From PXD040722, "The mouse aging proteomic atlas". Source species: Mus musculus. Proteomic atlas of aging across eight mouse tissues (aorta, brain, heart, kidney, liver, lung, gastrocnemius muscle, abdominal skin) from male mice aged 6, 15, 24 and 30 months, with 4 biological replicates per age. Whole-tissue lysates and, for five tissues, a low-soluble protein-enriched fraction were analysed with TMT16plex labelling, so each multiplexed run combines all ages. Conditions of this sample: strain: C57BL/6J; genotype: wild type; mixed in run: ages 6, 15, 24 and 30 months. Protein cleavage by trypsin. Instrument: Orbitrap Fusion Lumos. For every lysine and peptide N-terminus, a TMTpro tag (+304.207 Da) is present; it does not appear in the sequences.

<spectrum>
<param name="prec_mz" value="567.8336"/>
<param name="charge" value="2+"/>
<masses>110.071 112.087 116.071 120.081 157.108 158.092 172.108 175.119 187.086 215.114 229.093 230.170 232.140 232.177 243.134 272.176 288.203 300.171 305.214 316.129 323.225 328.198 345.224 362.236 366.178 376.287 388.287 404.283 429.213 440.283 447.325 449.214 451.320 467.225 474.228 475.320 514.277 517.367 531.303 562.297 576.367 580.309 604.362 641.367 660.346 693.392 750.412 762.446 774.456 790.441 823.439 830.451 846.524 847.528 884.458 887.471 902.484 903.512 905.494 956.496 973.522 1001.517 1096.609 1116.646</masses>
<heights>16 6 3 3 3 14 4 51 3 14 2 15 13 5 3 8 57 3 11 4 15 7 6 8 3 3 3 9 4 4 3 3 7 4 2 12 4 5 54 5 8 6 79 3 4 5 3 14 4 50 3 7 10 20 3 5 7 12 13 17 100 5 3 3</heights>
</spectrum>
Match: GLEWIGR
Match probability: 75%
Other contenders: GLEWLGR, probability 20%
Leucine and isoleucine cannot be told apart here.
Observed mass: 1133.653 Da
Fragment assignments for the first candidate: y1 (175.12), y2 (232.14), y3 (345.22), y4 (531.30), y5 (660.35), b1 (362.24), b2 (475.32), b3 (604.36), b4 (790.44), y1-H2O (157.11), y1-NH3 (158.09), y2-NH3 (215.11), y3-NH3 (328.20), y4-NH3 (514.28), a2 (447.33), a3 (576.37), a4 (762.45), internal LE (243.13), internal WI-CO (272.18), internal WI (300.17), internal EW (316.13), internal LEW (429.21), imm. R-NH3 (112.09), tag ion (305.21)